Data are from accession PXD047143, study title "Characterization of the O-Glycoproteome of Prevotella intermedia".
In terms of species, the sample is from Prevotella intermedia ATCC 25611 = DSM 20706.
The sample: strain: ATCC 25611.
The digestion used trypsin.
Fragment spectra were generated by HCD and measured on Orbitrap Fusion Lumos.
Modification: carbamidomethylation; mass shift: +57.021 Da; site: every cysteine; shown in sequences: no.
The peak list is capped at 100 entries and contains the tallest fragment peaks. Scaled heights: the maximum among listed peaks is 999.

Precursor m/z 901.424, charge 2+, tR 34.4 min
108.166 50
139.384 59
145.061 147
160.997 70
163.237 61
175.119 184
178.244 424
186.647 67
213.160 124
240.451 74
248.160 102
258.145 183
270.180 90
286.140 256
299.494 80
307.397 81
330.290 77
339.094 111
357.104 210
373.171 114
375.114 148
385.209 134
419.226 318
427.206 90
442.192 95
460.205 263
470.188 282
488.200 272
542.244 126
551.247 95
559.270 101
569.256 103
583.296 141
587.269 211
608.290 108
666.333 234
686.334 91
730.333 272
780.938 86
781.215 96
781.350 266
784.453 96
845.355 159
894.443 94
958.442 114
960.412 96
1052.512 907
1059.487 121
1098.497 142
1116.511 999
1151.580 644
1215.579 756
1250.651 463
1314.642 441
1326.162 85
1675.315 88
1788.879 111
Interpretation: SDN[Deamidated]GIVVGTIDM[Oxidation]GVHDR
Assignment confidence: fairly confident, 90%
Modified residues: deamidation on N3 and oxidation on M12
Elemental formula: C73H120N22O29S
Theoretical neutral mass: 1800.8312 Da
Share of listed intensity explained: 73%
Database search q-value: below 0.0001
Order not fixed by the main ion series: S1-G4, G13-V14, H15-D16
Peaks accounted for: y10 at 1116.511; y10-CH4SO at 1052.512; y11 at 1215.579; y11-CH4SO at 1151.580; y12-CH4SO at 1250.651; y12 at 1314.642; b5-H2O at 470.188; b5 at 488.200; y6 at 730.333; a5 at 460.205; int(N[Deamidated]GI) at 286.140; y6-CH4SO at 666.333; b6 at 587.269; b4-H2O at 357.104; y1 at 175.119; int(VGT) at 258.145; y7 at 845.355; b4 at 375.114; y10-H2O at 1098.497; y5 at 583.296; int(N[Deamidated]GIV) at 385.209; int(IV) at 213.160; y9 at 1059.487; y8 at 958.442; y11^2+ at 608.290; b6-H2O at 569.256; a6 at 559.270; y8-CH4SO at 894.443; b7 at 686.334; y3 at 427.206; int(GIV) at 270.180